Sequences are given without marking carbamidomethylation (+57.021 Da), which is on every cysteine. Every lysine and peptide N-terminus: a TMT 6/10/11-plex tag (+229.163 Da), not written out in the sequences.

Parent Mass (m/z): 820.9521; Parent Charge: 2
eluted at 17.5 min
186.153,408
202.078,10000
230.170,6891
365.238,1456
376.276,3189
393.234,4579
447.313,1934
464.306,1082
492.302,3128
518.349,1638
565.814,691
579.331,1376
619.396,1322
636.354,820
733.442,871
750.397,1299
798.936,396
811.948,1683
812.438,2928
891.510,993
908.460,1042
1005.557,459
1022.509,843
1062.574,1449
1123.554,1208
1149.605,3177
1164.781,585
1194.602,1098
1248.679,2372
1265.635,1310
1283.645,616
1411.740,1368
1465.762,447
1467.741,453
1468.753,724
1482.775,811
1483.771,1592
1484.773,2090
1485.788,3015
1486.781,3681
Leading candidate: YVSGNASNTAAK
Assignment confidence: confident, 99%
Lower-ranked matches: -
Modifications: only the fixed ones
Precursor mass error: -2.4 ppm
Share of listed intensity explained: 64%
Bond coverage: 10 of 11
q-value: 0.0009
Protein: SH3 domain-containing protein (EU348_04815, A0A411DJK0)
Residues: 33-44
Observed mass: 1639.890 Da
Termini: one end was not made by the enzyme
Order not shown by the fragments: A6-S7
Explained peaks:
y1 +K: 376.276
y2 +A: 447.313
y3 +A: 518.349
y4 +T: 619.396
y5 +N: 733.442
y7 +AS: 891.510
y8 +N: 1005.557
y9 +G: 1062.574
y10 +S: 1149.605
y11 +V: 1248.679
b1 +Y: 393.234
b2 +V: 492.302
b3 +S: 579.331
b4 +G: 636.354
b5 +N: 750.397
b7 +AS: 908.460
b8 +N: 1022.509
b9 +T: 1123.554
b10 +A: 1194.602
b11 +A: 1265.635
a1: 365.238
a2: 464.306
prec-H2O^2+: 811.948
prec-NH3^2+: 812.438
tag ion: 230.170

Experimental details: The sample is from Chryseobacterium sp. P567. Sample details: strain: WX1; material: cells; time: 24 h; medium: doxycycline degradation medium. enzyme=trypsin. Fragmentation: HCD; instrument: Orbitrap Exploris 480.